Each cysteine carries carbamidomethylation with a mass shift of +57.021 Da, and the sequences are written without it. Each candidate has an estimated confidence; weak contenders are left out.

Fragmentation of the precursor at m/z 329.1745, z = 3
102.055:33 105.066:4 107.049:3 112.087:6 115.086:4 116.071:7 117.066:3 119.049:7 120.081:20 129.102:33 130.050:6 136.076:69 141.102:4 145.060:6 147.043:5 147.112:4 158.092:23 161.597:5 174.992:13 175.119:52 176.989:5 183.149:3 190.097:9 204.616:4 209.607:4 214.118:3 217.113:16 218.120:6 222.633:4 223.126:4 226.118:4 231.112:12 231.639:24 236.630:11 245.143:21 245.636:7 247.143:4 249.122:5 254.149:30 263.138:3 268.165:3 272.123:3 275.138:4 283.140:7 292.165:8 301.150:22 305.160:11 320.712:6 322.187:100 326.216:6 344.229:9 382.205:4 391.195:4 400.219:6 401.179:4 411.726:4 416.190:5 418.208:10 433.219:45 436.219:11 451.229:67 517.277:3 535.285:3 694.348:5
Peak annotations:
102.055,Imm-E
112.087,Imm-R-NH3
117.066,GS-CO internal
120.081,Imm-F
136.076,Imm-Y
145.060,GS internal
158.092,y1-NH3
161.597,y2 2+
175.119,y1
209.607,b4-H2O 2+
217.113,y3-H2O 2+
226.118,y3 2+
275.138,b2-NH3
292.165,b2
305.160,y2-NH3
322.187,y2
411.726,y7 2+
418.208,b4-H2O
433.219,y3-H2O
436.219,b4
451.229,y3
517.277,b5-H2O
535.285,b5
694.348,y6
Leading candidate: YKGSVEFR
ID confidence: 0.99
Other contenders: n/a
Modified residues: none; Calculated mass: 984.5029 Da; Error: -1.2 ppm; Matched intensity: 61%; Species: Homo sapiens; Observed mass: 984.502 Da; Order not shown by the fragments: G3-S4

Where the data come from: The origin of the sample is Homo sapiens. Experimental condition: material: ejaculated spermatozoa. The sample was digested using trypsin. Fragmented by HCD.